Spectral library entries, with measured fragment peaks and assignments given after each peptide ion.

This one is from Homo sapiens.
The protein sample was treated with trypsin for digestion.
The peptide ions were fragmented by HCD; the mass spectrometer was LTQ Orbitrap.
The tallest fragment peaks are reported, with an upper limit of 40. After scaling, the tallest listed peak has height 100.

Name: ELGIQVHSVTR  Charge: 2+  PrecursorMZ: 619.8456
110.829: 4
113.113: 4
113.286: 4
129.102: 11
136.075: 7
143.118: 19
170.228: 6
175.119: 13 = y1
178.271: 20
197.129: 10
211.957: 7
215.140: 50 = a2
225.124: 24 = b2-H2O
254.152: 13
299.173: 9 = int(GIQ)
300.159: 22 = b3
367.237: 25
395.232: 17 = b4-H2O
404.727: 18 = y7-H2O++
405.219: 14 = y7-NH3++
413.247: 10 = b4
413.731: 10 = y7++
462.270: 40 = y4
470.276: 11 = y8++
498.786: 39 = y9++
555.327: 21 = y10++
599.330: 87 = y5
600.324: 13
602.329: 18
610.845: 62 = p-H2O++
698.398: 62 = y6
809.435: 11 = y7-NH3
826.458: 100 = y7
828.449: 13
996.561: 54 = y9
Conf.: confident

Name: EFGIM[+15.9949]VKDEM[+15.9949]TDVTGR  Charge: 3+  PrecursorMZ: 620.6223
120.081: 19 = imm F
129.102: 18
143.118: 37
219.117: 13
231.113: 45
232.141: 11 = y2
249.124: 87 = a2
259.108: 41 = b2-H2O
277.119: 9 = b2
318.149: 21 = int(GIM[+15.9949])
333.189: 50 = y3
334.141: 10 = b3
401.220: 50
429.215: 27 = b4-H2O
432.258: 58 = y4
547.286: 55 = y5
552.272: 13 = y10-CH4SO++
575.268: 11 = y10-H2O++
576.253: 30 = b5-H2O
584.271: 44 = y10++
587.619: 11
593.287: 20
624.800: 11 = y11-H2O++
633.805: 44 = y11++
648.333: 54 = y6
666.317: 16
675.323: 60 = b6-H2O
698.317: 20 = y12-H2O++
707.323: 100 = y12++
728.376: 13
760.377: 57 = y14-CH4SO++
763.864: 11 = y13++
792.377: 62 = y14++
795.366: 10 = y7
924.407: 11 = y8
975.439: 22 = y9-CH4SO
1039.437: 33 = y9
1047.485: 12 = b9-H2O
1103.532: 8 = y10-CH4SO
1167.531: 12 = y10
Conf.: confident

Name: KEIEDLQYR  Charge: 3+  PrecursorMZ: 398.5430
110.071: 15
113.918: 11
120.081: 42
129.102: 42
130.087: 12
136.076: 58 = imm Y
151.411: 16
158.092: 27 = y1-NH3
159.113: 20
175.120: 52 = y1
182.082: 17
194.317: 17
211.095: 22
213.045: 53
240.135: 20 = b2-H2O
246.043: 36
258.145: 27 = b2
338.184: 92 = y2
371.232: 37 = b3
382.958: 50
434.627: 16
448.228: 20
449.215: 61 = y3-NH3
466.245: 100 = y3
615.299: 65 = b5
Conf.: confident

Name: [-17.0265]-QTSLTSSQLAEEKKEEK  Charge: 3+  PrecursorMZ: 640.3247
129.102: 8 = y1-H2O
135.705: 3
147.113: 6 = y1
173.129: 10
178.272: 7
185.092: 4 = a2
217.170: 3
264.098: 3
276.157: 8 = y2
300.121: 5 = b3
367.200: 7
385.210: 12
395.194: 5 = b4-H2O
404.175: 4
495.757: 4 = y8++
496.250: 6
503.494: 5
513.302: 9
514.253: 14 = b5
552.300: 4 = y9++
563.629: 7
585.974: 4
607.820: 7 = y10-NH3++
628.656: 4
634.323: 10 = p-H2O+++
634.985: 5
659.846: 14 = y11++
694.357: 7 = y12-H2O++
703.364: 61 = y12++
727.362: 4
744.883: 9 = y13-H2O++
745.385: 13 = y13-NH3++
753.888: 100 = y13++
810.438: 8 = y14++
919.474: 5 = y7
990.508: 14 = y8
991.528: 8
1007.470: 5
1103.592: 8 = y9
Conf.: confident